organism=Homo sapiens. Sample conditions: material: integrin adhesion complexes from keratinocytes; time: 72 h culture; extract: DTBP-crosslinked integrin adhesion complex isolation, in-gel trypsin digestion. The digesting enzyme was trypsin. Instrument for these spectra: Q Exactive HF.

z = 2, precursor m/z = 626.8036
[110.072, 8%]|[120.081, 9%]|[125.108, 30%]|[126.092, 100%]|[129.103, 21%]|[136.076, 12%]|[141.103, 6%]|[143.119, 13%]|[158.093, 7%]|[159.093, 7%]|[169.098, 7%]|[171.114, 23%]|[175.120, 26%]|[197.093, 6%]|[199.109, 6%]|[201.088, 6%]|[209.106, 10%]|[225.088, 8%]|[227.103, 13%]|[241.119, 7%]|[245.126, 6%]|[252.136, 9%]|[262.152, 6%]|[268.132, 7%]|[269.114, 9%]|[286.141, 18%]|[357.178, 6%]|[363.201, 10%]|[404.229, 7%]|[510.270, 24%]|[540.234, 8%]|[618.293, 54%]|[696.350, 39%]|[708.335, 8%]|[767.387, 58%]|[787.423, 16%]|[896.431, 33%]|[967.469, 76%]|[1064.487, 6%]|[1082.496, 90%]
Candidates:
- [Acetyl]-KDAEAWFTSR (fairly confident)
Molecular formula: C56H81N15O18 | Backbone bonds with an ion: 9 of 9 | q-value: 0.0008 | Source protein: Keratin, type I cytoskeletal 19 (KRT19, P08727) | Protein's organism: Homo sapiens
Assigned peaks: y9 1082.496 | y8 967.469 | y6 767.387 | parent-NH3 2+ 618.293 | y5 696.350 | y7 896.431 | y1 175.120 | y4 510.270 | b1 171.114 | b2 286.141 | a1 143.119 | y3 363.201 | imm F 120.081 | b2-NH3 269.114 | b5-NH3 540.234 | b2-H2O 268.132 | imm W 159.093 | y1-NH3 158.093 | AE internal 201.088 | y2-NH3 245.126 | y2 262.152 | y9-H2O 1064.487 | b3 357.178